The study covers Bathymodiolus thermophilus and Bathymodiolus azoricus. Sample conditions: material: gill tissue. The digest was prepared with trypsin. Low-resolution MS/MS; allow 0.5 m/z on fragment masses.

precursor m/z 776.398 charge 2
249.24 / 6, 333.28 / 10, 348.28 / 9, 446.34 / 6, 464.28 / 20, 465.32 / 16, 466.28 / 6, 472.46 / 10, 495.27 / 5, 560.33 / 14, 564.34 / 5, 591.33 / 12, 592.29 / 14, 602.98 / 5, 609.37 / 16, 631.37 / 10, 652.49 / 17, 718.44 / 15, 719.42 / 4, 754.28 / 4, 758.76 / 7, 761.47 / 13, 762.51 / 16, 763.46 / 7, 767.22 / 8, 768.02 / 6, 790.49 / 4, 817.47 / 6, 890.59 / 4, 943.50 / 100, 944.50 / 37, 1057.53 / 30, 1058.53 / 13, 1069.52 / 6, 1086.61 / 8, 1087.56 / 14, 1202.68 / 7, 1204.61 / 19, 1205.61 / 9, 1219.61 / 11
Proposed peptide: TFVFNPQSANIGTR (confident, 99%)
Modifications: none
Share of listed intensity explained: 74%
Bond coverage: 9 of 13
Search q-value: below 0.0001
Neutral mass: 1550.781 Da
Fragment annotation:
y9 943.50
y9 M+1 944.50
y10 1057.53
y11 1204.61
y12 2+ 652.49
b5 609.37
y7 718.44
b5-NH3 592.29
y5 560.33
y10 M+1 1058.53
b5-H2O 591.33
b11 1219.61
y9 2+ 472.46
y3 333.28
y6 631.37
y11 M+1 1205.61
b3 348.28
precursor-H2O 2+ 767.22
b11-NH3 1202.68
y4 446.34
b2 249.24
b7-NH3 817.47
y11 2+ 602.98
b4 495.27
y7 M+1 719.42